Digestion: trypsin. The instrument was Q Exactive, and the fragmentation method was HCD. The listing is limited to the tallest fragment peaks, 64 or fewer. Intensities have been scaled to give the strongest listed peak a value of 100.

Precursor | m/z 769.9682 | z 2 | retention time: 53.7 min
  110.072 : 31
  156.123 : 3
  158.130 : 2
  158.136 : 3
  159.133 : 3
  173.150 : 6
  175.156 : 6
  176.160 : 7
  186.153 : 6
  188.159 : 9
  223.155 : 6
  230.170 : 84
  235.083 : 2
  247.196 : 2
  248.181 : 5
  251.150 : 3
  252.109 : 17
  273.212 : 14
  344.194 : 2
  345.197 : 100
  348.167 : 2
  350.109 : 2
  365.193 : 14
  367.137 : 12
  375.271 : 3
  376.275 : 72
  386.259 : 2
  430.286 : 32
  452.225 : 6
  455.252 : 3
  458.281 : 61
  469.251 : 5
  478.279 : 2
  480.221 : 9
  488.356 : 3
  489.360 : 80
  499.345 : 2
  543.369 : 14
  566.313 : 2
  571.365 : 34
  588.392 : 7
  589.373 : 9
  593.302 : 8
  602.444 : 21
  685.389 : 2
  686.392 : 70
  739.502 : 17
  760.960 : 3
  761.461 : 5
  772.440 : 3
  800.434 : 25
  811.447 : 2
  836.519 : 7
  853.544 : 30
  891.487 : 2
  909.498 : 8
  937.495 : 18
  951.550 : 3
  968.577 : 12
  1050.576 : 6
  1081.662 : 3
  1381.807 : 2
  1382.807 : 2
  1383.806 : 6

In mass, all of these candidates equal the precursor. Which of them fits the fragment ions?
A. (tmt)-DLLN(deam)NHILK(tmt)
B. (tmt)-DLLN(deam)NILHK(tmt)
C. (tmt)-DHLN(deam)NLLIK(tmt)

It's A: (tmt)-DLLN(deam)NHILK(tmt).

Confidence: 0.99
Peak labels:
b1: 345.197
intact tag: 230.170
y2: 489.360
y1: 376.275
b4: 686.392
b2: 458.281
b3: 571.365
a2: 430.286
H immonium: 110.072
y5: 853.544
b5: 800.434
y3: 602.444
b6: 937.495
int. NH: 252.109
y4: 739.502
a3: 543.369
int. NHI: 365.193
int. N(deam)NH: 367.137
y6: 968.577
int. LN(deam)NH: 480.221
a6: 909.498
y5-17: 836.519
b7: 1050.576
int. HI-28: 223.155
parent-17^2+: 761.461
b6^2+: 469.251
parent-18^2+: 760.960
a5: 772.440
y6-17: 951.550
int. HI: 251.150
y7: 1081.662
int. NHIL: 478.279